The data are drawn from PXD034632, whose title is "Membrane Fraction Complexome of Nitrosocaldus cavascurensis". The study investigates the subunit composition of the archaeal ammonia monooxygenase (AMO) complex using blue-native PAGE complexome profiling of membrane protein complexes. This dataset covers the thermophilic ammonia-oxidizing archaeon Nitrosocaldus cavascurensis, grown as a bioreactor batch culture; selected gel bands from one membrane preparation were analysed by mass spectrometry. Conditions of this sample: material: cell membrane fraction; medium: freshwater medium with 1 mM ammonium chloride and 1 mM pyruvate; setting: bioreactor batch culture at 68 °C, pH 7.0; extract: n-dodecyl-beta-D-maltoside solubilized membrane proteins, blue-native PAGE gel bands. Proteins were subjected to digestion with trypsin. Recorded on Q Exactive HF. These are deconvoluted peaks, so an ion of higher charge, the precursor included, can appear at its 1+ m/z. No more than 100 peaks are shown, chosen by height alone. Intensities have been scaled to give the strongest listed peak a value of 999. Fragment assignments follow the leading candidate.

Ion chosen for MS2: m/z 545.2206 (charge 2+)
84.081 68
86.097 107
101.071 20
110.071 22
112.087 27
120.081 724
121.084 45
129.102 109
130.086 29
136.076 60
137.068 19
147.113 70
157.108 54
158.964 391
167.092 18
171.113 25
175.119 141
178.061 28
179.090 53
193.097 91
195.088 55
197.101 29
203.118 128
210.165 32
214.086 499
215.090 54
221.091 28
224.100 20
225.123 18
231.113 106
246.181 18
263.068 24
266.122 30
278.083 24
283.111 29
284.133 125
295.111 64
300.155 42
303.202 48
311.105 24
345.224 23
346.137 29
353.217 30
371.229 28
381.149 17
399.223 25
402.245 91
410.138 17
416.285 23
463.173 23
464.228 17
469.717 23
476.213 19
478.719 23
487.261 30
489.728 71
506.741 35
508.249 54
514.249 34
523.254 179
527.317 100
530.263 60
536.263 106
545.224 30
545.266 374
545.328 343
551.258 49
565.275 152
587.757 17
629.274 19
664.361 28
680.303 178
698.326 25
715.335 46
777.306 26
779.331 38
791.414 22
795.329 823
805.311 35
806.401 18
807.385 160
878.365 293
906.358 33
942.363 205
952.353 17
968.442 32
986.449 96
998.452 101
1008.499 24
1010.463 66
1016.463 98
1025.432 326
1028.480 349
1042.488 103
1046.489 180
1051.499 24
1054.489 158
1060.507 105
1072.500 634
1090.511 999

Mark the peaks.
86.097 (immonium L/I) | 112.087 (immonium R-17) | 120.081 (immonium F) | 121.084 (immonium F isotope) | 157.108 (y1-18) | 175.119 (y1) | 231.113 (b2-64) | 278.083 (M(diox)GG internal) | 295.111 (b2) | 345.224 (y3) | 346.137 (b3-64) | 402.245 (y4) | 410.138 (b3) | 463.173 (y8-17^2+) | 545.224 (precursor^2+) | 565.275 (y5) | 680.303 (y6) | 795.329 (y7) | 878.365 (y8-64) | 942.363 (y8)

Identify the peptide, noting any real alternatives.
FM(ox)DDM(diox)GGLR
Probability: 90%